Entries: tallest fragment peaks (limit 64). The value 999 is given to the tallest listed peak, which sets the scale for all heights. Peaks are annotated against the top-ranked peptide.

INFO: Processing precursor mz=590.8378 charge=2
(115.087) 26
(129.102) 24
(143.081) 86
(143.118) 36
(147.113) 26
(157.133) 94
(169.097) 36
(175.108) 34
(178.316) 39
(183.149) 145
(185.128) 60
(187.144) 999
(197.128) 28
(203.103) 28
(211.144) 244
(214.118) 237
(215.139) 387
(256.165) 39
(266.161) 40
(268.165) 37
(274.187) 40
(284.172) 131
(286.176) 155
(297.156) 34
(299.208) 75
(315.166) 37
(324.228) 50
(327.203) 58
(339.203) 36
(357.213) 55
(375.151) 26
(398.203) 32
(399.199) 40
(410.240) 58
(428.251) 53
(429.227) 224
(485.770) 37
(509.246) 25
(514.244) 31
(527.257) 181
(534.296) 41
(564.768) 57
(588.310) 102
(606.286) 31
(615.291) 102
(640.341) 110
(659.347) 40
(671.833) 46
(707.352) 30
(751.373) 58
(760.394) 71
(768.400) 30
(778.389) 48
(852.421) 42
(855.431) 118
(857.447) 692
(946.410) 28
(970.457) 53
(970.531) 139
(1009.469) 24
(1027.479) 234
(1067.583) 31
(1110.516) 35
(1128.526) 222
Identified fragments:
* 857.447 = y8
* 211.144 = b2
* 429.227 = y8(2+)
* 183.149 = a2
* 970.531 = y9
* 588.310 = y5
* 760.394 = y7
* 324.228 = b3
* 534.296 = y10(2+)
* 659.347 = y6
* 274.187 = y2
* 485.770 = y9(2+)
* 398.203 = internal PTAQ
* 1067.583 = y10
Rank 1: LPLPTAQGEVR (almost certain, 99%)
Calculated mass: 1179.6612 Da; Precursor error: -0.1 ppm; Intensity explained: 29%; Backbone bonds with an ion: 7 of 10; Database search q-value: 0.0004; Order not shown by the fragments: Q7-E9, V10-R11
Looks chimeric with: TLAAAITTGDSQLGADHK, charge 3, m/z 590.64; its peaks: y1 147.113, b2 215.139, y2 284.172, b3 286.176, b4 357.213, y3 399.199, b5 428.251, y5 527.257, y6 640.341, y7 768.400, y8 855.431, y9 970.457, y10 1027.479, y11 1128.526

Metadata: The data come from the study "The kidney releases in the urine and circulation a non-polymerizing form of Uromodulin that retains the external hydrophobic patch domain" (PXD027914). Experimental condition: organism: Homo sapiens; method: Orbitrap Fusion Lumos, trypsin digest, EThcD. Proteins were cut into peptides with trypsin. Method used for fragmentation: HCD.